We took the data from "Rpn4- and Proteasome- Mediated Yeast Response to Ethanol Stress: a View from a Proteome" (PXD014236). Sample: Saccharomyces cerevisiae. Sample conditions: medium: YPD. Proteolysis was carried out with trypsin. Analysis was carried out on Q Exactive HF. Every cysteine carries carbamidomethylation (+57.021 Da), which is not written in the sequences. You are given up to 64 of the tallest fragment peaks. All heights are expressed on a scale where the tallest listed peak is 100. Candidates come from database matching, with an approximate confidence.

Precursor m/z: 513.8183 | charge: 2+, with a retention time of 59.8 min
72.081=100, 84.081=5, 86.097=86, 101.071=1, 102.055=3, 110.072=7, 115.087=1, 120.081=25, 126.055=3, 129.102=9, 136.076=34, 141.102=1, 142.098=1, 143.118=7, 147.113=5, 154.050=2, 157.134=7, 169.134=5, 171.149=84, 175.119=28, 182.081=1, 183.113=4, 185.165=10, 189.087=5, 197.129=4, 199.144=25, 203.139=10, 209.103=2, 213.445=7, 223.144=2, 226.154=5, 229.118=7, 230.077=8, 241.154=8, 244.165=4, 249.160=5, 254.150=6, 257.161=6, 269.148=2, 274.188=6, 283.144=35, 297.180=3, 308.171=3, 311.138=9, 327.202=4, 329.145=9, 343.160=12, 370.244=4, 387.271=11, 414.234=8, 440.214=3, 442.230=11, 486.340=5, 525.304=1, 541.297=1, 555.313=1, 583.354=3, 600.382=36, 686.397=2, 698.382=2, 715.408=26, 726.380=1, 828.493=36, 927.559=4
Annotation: 175.119 (y1 +R), 274.188 (y2 +V), 387.271 (y3 +I), 486.340 (y4 +V), 600.382 (y5 +N), 715.408 (y6 +D), 828.493 (y7 +L), 927.559 (y8 +V), 199.144 (b2 +VV), 541.297 (b5 +LDN), 257.161 (y2-NH3), 370.244 (y3-NH3), 583.354 (y5-NH3), 698.382 (y6-NH3), 171.149 (a2), 229.118 (int LD), 230.077 (int DN), 327.202 (int NVI), 329.145 (int DNV), 343.160 (int LDN), 442.230 (int VLDN), 72.081 (imm V), 86.097 (imm L/I)
Top hit: VVLDNVIVR (0.99)
PTMs: none | Molecular formula: C46H83N13O13 | Intensity explained: 67% | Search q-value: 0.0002 | Source protein: mRNA export factor MEX67 (MEX67, Q99257) | Taxon: Saccharomyces cerevisiae | Precursor neutral mass: 1025.622 Da